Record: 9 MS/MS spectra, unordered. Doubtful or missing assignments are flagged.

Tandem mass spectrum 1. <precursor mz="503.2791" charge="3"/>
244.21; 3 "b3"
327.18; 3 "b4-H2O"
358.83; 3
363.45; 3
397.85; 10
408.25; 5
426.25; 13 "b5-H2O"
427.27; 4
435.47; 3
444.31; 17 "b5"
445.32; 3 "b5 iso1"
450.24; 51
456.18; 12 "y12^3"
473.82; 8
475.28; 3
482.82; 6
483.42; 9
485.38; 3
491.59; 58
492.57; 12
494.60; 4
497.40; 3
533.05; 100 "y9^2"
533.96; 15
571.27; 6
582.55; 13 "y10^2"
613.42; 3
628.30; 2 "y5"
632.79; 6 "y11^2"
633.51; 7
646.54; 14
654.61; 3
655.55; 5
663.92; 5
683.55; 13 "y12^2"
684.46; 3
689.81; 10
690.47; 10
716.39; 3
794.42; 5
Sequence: AATTVPNKPEPVQR
Probability: 99%
Other contenders: none
Modifications: none
Calculated monoisotopic mass: 1506.8154 Da
Share of listed intensity explained: 41%
Species: Chlamydomonas reinhardtii

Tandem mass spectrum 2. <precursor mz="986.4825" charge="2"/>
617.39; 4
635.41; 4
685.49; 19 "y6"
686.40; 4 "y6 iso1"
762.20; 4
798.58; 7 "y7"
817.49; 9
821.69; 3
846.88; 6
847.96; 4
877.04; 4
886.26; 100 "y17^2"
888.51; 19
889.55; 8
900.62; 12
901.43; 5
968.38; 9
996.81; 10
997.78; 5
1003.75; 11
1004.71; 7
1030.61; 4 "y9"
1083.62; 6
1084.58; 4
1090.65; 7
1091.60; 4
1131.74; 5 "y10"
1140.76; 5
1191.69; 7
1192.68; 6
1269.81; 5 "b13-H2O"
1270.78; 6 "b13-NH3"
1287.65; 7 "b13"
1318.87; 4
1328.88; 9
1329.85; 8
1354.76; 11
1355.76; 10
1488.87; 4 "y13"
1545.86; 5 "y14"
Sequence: SNPGAGPMETTMLPLAQTR
Probability: 90%
Other contenders: none
Modifications: none
Calculated monoisotopic mass: 1970.9554 Da
Share of listed intensity explained: 44%
Species: Chlamydomonas reinhardtii

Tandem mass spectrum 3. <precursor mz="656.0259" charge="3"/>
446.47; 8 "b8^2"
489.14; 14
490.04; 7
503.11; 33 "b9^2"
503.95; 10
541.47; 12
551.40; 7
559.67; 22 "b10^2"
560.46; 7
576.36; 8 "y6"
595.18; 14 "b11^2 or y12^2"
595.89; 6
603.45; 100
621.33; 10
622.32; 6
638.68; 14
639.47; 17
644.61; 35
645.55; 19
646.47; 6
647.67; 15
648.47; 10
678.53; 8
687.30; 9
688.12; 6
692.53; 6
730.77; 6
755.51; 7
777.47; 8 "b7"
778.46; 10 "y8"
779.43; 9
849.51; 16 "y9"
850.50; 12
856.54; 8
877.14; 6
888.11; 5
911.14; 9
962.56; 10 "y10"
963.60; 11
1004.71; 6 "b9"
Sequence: ALHDVLQNIIATTSAEAAK
Probability: 90%
Other contenders: none
Modifications: none
Calculated monoisotopic mass: 1965.0531 Da
Share of listed intensity explained: 25%
Species: Chlamydomonas reinhardtii

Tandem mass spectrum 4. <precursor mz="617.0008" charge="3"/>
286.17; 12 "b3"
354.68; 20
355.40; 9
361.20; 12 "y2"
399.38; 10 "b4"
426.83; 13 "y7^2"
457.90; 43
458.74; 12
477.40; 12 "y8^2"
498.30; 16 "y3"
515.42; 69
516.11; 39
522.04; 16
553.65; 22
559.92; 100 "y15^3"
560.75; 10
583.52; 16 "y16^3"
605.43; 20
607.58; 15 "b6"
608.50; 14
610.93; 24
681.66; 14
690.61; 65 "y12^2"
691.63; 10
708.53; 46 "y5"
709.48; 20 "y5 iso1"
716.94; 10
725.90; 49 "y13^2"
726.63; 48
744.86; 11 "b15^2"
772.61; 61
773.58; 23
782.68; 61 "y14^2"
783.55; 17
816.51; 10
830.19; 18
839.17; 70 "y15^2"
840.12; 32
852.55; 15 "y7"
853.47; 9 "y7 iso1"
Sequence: TALLAHAFATGSPLHWR
Probability: 99%
Other contenders: none
Modifications: none
Calculated monoisotopic mass: 1847.9795 Da
Share of listed intensity explained: 51%
Species: Chlamydomonas reinhardtii

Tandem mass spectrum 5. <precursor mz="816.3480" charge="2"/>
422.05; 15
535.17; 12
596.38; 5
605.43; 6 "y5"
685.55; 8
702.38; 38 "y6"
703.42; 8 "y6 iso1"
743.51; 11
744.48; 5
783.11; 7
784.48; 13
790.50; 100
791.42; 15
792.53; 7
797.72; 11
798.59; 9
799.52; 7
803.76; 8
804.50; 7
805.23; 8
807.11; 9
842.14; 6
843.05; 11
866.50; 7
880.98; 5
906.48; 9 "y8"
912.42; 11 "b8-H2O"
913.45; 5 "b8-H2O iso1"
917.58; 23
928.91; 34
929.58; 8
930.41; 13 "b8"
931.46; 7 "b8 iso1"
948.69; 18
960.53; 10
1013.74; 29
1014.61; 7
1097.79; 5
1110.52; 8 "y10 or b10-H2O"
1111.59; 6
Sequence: TC(cam)IM(ox)GM(ox)GFPTDNQK
Probability: 90%
Other contenders: none
Modifications: carbamidomethylation on C2, oxidation on M4 and oxidation on M6
Calculated monoisotopic mass: 1630.6790 Da
Share of listed intensity explained: 20%
Species: Chlamydomonas reinhardtii

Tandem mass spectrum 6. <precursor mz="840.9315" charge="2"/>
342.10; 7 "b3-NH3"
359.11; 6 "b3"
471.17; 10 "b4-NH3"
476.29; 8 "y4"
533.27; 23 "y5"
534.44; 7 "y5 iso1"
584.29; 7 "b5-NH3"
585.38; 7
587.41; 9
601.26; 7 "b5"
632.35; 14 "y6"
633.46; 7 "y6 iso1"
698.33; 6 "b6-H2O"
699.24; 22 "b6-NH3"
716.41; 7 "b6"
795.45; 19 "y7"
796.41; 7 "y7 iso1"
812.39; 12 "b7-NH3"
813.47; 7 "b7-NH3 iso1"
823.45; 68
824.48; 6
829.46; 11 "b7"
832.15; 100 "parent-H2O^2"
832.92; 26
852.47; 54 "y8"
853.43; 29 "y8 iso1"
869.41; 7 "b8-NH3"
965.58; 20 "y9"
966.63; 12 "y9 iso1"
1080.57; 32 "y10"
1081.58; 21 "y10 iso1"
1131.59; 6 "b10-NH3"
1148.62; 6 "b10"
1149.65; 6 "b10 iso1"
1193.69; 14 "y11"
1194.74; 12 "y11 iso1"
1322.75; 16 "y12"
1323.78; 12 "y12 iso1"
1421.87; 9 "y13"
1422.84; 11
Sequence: QMVELDIGYVGEVTK
Probability: 99%
Other contenders: none
Modifications: none
Calculated monoisotopic mass: 1679.8440 Da
Share of listed intensity explained: 81%
Species: Chlamydomonas reinhardtii

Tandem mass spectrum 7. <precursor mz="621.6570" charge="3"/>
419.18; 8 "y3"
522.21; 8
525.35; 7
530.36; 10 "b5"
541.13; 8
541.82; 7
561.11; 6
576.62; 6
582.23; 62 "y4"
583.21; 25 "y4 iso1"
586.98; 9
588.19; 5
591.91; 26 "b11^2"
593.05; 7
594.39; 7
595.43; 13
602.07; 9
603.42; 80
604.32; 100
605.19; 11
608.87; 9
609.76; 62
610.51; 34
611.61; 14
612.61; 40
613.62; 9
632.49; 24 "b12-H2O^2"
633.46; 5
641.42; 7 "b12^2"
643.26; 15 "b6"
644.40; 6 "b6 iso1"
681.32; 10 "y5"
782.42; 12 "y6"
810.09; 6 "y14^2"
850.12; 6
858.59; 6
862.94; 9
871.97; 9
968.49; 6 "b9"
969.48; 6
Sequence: MIGDIIPVEITVYEDR
Probability: 99%
Other contenders: none
Modifications: none
Calculated monoisotopic mass: 1861.9496 Da
Share of listed intensity explained: 30%
Species: Chlamydomonas reinhardtii

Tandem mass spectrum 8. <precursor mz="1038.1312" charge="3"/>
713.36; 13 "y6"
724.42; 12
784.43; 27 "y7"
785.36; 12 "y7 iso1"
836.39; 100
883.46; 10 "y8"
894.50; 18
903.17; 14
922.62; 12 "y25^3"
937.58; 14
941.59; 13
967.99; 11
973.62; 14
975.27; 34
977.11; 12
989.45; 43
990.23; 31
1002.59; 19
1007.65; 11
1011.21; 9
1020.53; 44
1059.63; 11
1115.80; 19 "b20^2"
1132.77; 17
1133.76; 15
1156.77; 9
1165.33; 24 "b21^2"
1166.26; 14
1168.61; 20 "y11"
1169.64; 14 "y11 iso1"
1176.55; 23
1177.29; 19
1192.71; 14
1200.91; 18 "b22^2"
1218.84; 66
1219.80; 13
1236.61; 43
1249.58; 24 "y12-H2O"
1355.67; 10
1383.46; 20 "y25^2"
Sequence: ALYPSVRDDTFM(ox)ESC(cam)GVGDLVATC(cam)YGGR
Probability: 60%
Other contenders: none

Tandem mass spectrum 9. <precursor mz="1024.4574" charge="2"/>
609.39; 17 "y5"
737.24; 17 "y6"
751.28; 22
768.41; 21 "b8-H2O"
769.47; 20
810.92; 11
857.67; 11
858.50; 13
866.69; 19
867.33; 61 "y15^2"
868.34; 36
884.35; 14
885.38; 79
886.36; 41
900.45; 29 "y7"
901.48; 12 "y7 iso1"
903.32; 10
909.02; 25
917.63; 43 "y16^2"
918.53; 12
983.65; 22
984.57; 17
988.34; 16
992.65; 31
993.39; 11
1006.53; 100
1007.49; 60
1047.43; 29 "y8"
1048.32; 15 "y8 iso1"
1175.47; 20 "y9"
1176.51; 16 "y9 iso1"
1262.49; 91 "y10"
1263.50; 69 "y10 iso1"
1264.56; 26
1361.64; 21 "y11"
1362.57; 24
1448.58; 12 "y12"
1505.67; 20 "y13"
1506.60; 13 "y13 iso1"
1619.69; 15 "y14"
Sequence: DVTLNGSVSQM(ox)YQEM(ox)ASR
Probability: 99%
Other contenders: none
Modifications: oxidation on M11 and oxidation on M15
Calculated monoisotopic mass: 2046.8987 Da
Share of listed intensity explained: 46%
Species: Chlamydomonas reinhardtii

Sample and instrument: Biological source: Chlamydomonas reinhardtii. The peptides come from proteins digested with trypsin. Fragments were measured at unit resolution, so match them within 0.5 m/z.